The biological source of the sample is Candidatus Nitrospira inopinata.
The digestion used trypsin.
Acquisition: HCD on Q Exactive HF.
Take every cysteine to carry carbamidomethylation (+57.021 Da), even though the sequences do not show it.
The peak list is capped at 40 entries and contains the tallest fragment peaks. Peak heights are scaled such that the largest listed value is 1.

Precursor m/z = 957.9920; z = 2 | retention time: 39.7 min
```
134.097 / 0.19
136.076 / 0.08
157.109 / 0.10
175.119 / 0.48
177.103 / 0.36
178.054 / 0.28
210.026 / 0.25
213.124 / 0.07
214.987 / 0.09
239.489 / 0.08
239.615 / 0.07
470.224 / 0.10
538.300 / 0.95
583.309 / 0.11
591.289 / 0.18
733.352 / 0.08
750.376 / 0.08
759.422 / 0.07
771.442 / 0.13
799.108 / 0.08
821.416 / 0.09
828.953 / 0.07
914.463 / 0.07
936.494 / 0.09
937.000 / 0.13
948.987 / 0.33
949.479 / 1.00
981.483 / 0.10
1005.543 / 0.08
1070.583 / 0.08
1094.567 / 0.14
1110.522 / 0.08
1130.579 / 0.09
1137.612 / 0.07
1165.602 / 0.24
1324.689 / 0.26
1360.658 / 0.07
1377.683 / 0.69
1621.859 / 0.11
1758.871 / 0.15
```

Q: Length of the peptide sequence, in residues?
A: It contains 17 residues.

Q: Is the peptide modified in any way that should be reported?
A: No.

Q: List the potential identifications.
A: RYAAEGYVAIAPDLYSR
How sure: 99%

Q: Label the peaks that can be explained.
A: {"precursor-17^2": 949.479, "y4": 538.300, "b13": 1377.683, "y1": 175.119, "precursor-18^2": 948.987, "y12": 1324.689, "b11": 1165.602, "b5": 591.289, "y16": 1758.871, "b10": 1094.567, "b11^2": 583.309, "b9": 981.483, "y1-18": 157.109, "y7": 821.416, "y6-17": 733.352, "Y immonium": 136.076, "y9": 1005.543, "y6": 750.376, "b13-17": 1360.658, "a11": 1137.612}

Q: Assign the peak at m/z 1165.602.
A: The ion b11 gives the peak at m/z 1165.602; it corresponds to the first 11 residues (RYAAEGYVAIA), charge 1+.